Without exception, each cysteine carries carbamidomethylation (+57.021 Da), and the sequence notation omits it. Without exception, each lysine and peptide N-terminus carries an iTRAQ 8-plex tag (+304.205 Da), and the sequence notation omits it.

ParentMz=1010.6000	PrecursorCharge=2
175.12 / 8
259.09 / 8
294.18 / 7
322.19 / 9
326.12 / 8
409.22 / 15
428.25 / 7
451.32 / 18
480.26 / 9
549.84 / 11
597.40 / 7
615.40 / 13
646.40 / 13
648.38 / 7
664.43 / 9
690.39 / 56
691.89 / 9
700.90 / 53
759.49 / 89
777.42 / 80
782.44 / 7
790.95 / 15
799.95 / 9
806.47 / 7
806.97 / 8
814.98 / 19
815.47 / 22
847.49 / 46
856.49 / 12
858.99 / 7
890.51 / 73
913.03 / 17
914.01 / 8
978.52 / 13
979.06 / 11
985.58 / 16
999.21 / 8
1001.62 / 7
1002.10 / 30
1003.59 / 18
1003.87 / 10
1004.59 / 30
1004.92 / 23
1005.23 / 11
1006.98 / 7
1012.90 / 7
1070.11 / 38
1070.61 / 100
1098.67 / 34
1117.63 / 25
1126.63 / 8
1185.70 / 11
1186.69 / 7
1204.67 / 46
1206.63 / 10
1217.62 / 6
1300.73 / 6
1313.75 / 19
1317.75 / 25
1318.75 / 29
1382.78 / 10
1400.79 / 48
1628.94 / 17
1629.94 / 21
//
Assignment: SPTILSNILSPIASFR - confident
Elemental formula: C85[13C]7H154N23[15N]O26; Error: +9.1 ppm; Intensity explained: 36%; Backbone bonds with an ion: 12 of 15; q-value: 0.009; Neutral mass: 2019.185 Da
Interpreted peaks: y1 (175.12), y2 (322.19), y3 (409.22), int. ILSN (428.25), y4 (480.26), y6 (690.39), y7 (777.42), y15^2+ (814.98), y8 (890.51), y9-18 (985.58), y9 (1003.59), y10 (1117.63), y11 (1204.67), y12-17 (1300.73), y12 (1317.75), y12 13C (1318.75), y15 (1628.94), y15 13C (1629.94)

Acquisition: Organism: Phaeodactylum tricornutum. The digestion used trypsin. The instrument used was LTQ Orbitrap Velos.